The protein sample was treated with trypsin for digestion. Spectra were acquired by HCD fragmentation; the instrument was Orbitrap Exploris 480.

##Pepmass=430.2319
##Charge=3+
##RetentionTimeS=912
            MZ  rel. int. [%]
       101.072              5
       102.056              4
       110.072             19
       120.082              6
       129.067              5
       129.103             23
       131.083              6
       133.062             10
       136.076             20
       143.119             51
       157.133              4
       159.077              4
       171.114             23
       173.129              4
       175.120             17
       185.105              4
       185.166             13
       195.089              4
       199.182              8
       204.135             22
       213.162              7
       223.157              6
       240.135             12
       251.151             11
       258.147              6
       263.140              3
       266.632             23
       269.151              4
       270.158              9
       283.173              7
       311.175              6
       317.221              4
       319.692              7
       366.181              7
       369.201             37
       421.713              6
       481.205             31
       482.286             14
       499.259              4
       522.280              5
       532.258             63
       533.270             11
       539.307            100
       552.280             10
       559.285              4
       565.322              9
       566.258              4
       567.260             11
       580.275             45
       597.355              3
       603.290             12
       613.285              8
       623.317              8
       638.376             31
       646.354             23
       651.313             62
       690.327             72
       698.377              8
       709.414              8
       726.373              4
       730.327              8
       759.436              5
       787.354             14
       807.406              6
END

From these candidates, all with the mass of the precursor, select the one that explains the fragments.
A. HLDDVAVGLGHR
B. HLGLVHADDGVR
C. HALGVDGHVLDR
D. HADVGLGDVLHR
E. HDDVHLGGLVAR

A

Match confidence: near certain
Fragment assignments: {"175.120": "y(1)+", "369.201": "y(3)+", "185.105": "y(3)++", "482.286": "y(4)+", "539.307": "y(5)+", "270.158": "y(5)++", "638.376": "y(6)+", "319.692": "y(6)++", "709.414": "y(7)+", "251.151": "b(2)+", "366.181": "b(3)+", "481.205": "b(4)+", "580.275": "b(5)+", "651.313": "b(6)+", "807.406": "b(8)+", "522.280": "y(5)-NH3+", "223.157": "a(2)+", "552.280": "a(5)+", "623.317": "a(6)+", "143.119": "int. VA-CO", "171.114": "int. VA", "195.089": "int. GH", "110.072": "imm(H)"}